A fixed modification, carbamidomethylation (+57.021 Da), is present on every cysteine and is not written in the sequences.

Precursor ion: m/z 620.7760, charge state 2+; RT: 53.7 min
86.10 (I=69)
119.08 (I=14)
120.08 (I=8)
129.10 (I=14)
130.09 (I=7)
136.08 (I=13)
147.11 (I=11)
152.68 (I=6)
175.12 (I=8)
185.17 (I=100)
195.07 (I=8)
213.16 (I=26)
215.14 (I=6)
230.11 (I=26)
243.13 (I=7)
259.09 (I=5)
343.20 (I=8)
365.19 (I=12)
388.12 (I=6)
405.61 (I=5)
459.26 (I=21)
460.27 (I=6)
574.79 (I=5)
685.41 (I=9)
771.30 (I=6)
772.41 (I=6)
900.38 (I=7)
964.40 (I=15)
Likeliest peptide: VIEEM[+15.9949]EEAM[+15.9949]K (90%)
Modifications: oxidation on M5 and oxidation on M9 | Error: +0.9 ppm | Matched intensity: 58% | Bonds covered: 3 of 9 | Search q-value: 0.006 | Protein: Translation initiation factor IF-2 (infB, Q04LW0) | Taxon: Streptococcus pneumoniae | Measured neutral mass: 1239.537 Da | Order taken from the database: V1-I2, E3-E7, A8-M9
Labelled peaks:
147.11,y1
365.19,y3
213.16,b2
129.10,y1-H2O
130.09,y1-NH3
185.17,a2
215.14,IE-CO internal
243.13,IE internal
86.10,immonium L/I

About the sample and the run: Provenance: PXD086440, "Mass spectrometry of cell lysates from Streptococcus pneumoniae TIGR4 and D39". Species in the dataset: Streptococcus pneumoniae TIGR4 and Streptococcus pneumoniae D39. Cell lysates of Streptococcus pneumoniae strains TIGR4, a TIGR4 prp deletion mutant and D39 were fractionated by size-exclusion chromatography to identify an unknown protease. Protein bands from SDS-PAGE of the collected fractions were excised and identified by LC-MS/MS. Proteins were proteolysed with trypsin. The instrument in this experiment was Q Exactive HF.